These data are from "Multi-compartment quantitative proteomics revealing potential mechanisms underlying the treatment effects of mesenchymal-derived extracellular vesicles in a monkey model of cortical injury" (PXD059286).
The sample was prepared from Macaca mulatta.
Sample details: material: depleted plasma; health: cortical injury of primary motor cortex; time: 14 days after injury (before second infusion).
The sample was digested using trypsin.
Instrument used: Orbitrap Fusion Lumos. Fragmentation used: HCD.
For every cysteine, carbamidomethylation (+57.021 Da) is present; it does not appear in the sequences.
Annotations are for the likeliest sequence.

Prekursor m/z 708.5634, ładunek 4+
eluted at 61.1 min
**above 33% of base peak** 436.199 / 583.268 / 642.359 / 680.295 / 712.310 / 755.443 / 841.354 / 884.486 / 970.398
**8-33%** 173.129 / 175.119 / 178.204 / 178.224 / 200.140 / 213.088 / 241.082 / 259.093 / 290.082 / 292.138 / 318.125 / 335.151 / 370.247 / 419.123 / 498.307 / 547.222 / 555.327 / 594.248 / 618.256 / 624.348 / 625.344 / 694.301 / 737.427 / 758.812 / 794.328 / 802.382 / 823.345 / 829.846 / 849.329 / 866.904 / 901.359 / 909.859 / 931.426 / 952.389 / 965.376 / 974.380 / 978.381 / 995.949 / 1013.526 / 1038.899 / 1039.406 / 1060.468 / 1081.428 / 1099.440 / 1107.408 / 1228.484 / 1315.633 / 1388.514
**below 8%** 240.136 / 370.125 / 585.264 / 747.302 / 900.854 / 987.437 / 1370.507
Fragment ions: 175.119 y1 +R | 335.151 y2 +C | 436.199 y3 +T | 583.268 y4 +F | 292.138 y4++ | 712.310 y5 +E | 841.354 y6 +E | 970.398 y7 +E | 1099.440 y8 +E | 1228.484 y9 +E | 1388.514 y10 +C | 758.812 y11++ +K | 794.328 y12++ +A | 829.846 y13++ +A | 909.859 y14++ +C | 974.380 y15++ +E | 1038.899 y16++ +E | 370.247 b3 +KQL | 498.307 b5 +GA | 555.327 b6 +G | 642.359 b7 +S | 755.443 b8 +I | 884.486 b9 +E | 1013.526 b10 +E | 1315.633 b13 +CAA | 802.382 b15++ +KC | 866.904 b16++ +E | 931.426 b17++ +E | 995.949 b18++ +E | 1060.468 b19++ +E | 318.125 y2-NH3 | 694.301 y5-H2O | 823.345 y6-H2O | 952.389 y7-H2O | 1081.428 y8-H2O | 1370.507 y10-H2O | 900.854 y14-H2O++ | 965.376 y15-H2O++ | 240.136 b2-NH3 | 624.348 b7-H2O | 737.427 b8-H2O | 987.437 b18-NH3++ | 200.140 int. AK | 241.082 int. EE-H2O | 259.093 int. EE | 290.082 int. EC | 419.123 int. EEC | 547.222 int. KCEE | 901.359 y14-H2O++ iso1 | 1039.406 y16++ iso1
Candidate: KQLGAGSIEECAAKCEEEEEFTCR (99%)
Formula: C114H183N33O45S3
Bonds covered: 20 of 23
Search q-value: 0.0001
Source protein: Plasminogen (PLG, P12545)
Species: Macaca mulatta
Neutral mass: 2830.224 Da
Order not fixed by the main ion series: K1-L3, G4-A5